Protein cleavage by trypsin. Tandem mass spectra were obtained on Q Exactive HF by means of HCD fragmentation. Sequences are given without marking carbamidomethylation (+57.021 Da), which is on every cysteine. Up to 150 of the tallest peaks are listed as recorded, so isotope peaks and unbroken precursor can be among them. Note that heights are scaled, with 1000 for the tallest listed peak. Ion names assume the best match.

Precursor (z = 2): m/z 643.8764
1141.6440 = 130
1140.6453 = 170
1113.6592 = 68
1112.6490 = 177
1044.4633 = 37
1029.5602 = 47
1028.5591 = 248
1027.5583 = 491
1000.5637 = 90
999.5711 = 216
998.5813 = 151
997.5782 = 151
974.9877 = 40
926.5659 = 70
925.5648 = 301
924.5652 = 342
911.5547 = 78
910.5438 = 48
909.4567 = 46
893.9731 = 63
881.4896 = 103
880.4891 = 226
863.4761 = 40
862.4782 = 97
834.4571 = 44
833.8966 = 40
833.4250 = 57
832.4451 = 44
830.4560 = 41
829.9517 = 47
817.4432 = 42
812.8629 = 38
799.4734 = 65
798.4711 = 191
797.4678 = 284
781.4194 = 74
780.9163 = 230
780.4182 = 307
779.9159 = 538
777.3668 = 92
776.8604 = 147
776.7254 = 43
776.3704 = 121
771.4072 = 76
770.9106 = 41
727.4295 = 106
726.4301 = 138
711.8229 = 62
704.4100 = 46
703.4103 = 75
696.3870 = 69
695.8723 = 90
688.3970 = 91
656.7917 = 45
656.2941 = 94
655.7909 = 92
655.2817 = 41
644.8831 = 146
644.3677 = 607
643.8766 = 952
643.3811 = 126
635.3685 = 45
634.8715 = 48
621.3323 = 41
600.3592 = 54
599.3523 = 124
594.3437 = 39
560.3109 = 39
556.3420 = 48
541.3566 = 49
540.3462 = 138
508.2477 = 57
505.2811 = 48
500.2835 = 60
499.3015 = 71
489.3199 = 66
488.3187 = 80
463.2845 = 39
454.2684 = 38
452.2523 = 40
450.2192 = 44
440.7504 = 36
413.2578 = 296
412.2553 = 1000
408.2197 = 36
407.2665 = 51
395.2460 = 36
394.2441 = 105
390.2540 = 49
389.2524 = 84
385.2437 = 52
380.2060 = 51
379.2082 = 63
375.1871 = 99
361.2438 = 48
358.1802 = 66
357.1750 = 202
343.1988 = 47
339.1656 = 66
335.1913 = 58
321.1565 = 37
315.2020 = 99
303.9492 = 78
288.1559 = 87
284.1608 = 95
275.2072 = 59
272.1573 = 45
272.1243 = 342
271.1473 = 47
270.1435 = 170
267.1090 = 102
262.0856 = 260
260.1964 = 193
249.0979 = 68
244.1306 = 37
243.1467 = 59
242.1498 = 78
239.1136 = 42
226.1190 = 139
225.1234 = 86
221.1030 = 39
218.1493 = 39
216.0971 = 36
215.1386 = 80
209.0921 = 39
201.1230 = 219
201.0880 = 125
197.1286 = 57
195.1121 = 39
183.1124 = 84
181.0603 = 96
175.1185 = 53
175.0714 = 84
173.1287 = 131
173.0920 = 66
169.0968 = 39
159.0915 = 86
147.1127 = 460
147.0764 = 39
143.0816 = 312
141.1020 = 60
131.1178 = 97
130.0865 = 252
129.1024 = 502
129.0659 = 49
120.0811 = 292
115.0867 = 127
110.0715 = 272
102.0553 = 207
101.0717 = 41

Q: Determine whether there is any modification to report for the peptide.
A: Negative.

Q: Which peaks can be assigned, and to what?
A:
102.0553 E immonium
120.0811 F immonium
129.1024 y1-H2O+
130.0865 y1-NH3+
147.1127 y1+
173.1287 a2+
183.1124 b2-H2O+
201.1230 b2+
260.1964 y2+
389.2524 y3-H2O+
390.2540 y3-H2O+ M+1
407.2665 y3+
440.7504 b8++
500.2835 internal TLRE
505.2811 b9-H2O++
594.3437 y10++
599.3523 b5+
600.3592 b5+ M+1
634.8715 p-H2O++
635.3685 p-H2O++ M+1
643.8766 p++
688.3970 y6+
817.4432 y7+
862.4782 b8-H2O+
863.4761 b8-H2O+ M+1
880.4891 b8+
881.4896 b8+ M+1
1027.5583 b9+
1028.5591 b9+ M+1
1029.5602 b9+ M+2
1112.6490 a10+
1113.6592 a10+ M+1
1140.6453 b10+
1141.6440 b10+ M+1

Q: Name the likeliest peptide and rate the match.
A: VTLREPPSFIK
Estimated probability: 99%

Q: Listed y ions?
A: y1, y2, y3, y6, y7 and y10.

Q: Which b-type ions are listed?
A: b2, b5, b8, b9 and b10.

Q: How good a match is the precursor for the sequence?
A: A theoretical m/z of 643.8770 puts the error at -0.9 ppm.

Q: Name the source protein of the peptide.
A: Titin (Ttn, A2ASS6), residues 5368 to 5378.